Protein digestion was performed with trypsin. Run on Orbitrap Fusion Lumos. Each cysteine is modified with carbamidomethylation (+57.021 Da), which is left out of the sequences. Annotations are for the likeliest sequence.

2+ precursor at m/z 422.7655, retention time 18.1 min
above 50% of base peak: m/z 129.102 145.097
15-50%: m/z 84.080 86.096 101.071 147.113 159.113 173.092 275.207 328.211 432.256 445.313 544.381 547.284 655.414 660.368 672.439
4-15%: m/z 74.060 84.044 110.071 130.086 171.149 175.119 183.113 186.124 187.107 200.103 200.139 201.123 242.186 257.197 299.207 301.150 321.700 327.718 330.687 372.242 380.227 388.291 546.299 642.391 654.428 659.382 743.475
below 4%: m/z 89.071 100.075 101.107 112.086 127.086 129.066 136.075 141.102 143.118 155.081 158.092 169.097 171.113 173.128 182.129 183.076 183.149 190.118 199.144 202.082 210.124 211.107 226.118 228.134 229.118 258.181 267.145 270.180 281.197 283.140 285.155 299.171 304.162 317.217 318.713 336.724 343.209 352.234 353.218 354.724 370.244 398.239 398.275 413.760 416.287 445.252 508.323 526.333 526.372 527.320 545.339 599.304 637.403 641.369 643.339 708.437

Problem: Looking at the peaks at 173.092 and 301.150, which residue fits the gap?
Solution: Peak-to-peak difference 128.058; matches glutamine (Q), residue mass 128.059.

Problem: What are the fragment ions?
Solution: 74.060 a1, 84.044 immonium Q-NH3, 84.080 immonium K-NH3, 86.096 immonium L/I, 101.071 immonium Q, 101.107 immonium K, 129.102 y1-H2O, 130.086 y1-NH3, 143.118 int GL-CO, 145.097 a2, 147.113 y1, 155.081 b2-H2O, 171.113 int GL, 173.092 b2, 200.103 int AQ, 200.139 int QV-CO, 228.134 int QV, 242.186 int LK, 257.197 y2-H2O, 258.181 y2-NH3, 270.180 int VGL, 275.207 y2, 283.140 b3-H2O, 285.155 int QVG, 299.171 int AQV, 301.150 b3, 328.211 y6-NH3²⁺, 336.724 y6²⁺, 372.242 y7²⁺, 388.291 y3, 398.239 int QVGL, 398.275 int VGLK, 413.760 precursor-H2O²⁺, 445.313 y4, 544.381 y5, 655.414 y6-NH3, 672.439 y6, 743.475 y7

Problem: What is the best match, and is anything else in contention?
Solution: TAQVGLKK
Confidence in the match: near certain, 99%
Likely co-fragmented peptide: GKLTGNVR (2+, m/z 422.75): 175.119 y1, 186.124 b2, 299.207 b3, 445.252 y4, 546.299 y5, 659.382 y6